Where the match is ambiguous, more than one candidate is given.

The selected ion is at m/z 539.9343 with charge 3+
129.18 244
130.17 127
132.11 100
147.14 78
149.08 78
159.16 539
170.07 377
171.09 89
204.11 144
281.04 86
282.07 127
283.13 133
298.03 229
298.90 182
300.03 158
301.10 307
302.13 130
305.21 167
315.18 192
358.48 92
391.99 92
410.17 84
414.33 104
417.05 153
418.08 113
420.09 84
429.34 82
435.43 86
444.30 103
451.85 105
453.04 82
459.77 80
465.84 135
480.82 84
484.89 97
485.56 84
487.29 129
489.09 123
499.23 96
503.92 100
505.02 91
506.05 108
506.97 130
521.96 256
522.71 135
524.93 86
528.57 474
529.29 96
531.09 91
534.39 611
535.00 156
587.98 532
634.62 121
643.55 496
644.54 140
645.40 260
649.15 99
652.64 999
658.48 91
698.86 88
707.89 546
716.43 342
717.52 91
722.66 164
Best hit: WQEGGSKEAPKDASK
How sure: very strong
Runners-up: nothing close
Precursor mass error: +1.0 ppm
Share of listed intensity explained: 32%
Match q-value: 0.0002
From protein: Cytochrome c-type biogenesis protein CcmE (ccmE, A9W2K2)
Location: 141-155
Taxon: Methylorubrum extorquens
Measured neutral mass: 1616.781 Da
Order not shown by the fragments: W1-Q2, S6-E8, P10-D12, A13-S14
Annotation: y1-18 129.18; y1 147.14; imm W 159.16; y3 305.21; b2 315.18; b3 444.30; b8^2 451.85; b9^2 or y9^2 487.29; y10^2 531.09; y12^2 587.98; y6 645.40; y13^2 652.64; y7 or y14^2 716.43

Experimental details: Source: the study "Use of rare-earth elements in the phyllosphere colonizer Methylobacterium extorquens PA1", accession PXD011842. Sample species: Methylorubrum extorquens PA1. Experimental condition: strain: PA1; material: bacterial cells. Enzyme used for proteolysis: trypsin. Peptides were fragmented with HCD and the spectra were recorded on Orbitrap Fusion. Fragment masses are of low resolution, good to about 0.5 m/z.